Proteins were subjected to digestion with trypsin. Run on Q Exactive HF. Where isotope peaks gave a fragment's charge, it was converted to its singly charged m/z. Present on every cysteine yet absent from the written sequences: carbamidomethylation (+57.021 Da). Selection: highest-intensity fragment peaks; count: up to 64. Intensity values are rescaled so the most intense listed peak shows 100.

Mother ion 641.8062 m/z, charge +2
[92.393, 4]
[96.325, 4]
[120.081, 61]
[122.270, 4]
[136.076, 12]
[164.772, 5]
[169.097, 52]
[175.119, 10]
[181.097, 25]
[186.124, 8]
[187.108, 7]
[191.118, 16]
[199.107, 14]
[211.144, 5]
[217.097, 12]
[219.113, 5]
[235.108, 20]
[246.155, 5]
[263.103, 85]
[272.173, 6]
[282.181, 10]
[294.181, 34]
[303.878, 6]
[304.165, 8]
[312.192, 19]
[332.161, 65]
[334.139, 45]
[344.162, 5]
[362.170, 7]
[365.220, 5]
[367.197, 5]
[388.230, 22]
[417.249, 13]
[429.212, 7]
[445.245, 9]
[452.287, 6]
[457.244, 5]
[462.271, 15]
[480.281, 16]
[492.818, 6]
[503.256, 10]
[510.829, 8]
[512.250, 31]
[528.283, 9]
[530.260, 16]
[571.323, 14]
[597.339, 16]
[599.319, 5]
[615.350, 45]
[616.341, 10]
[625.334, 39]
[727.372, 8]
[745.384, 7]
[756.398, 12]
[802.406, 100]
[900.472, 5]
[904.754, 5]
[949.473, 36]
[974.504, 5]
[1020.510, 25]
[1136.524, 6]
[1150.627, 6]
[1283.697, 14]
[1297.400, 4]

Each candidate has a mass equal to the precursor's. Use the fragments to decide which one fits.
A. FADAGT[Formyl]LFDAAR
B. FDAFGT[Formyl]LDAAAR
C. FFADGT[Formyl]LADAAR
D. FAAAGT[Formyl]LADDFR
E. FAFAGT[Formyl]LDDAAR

Candidate B. Matching the b and y ions to the spectrum gives 5 for A, 11 for B, 6 for C, 2 for D and 3 for E.

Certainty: probable
Assigned peaks: 120.081 -> Imm-F, 175.119 -> y1, 191.118 -> int(AF-CO), 219.113 -> int(AF), 235.108 -> a2, 246.155 -> y2, 263.103 -> b2, 334.139 -> b3, 388.230 -> y4, 503.256 -> y5, 599.319 -> y6-NH3, 616.341 -> y6, 727.372 -> y7-H2O, 745.384 -> y7, 802.406 -> y8, 949.473 -> y9, 1020.510 -> y10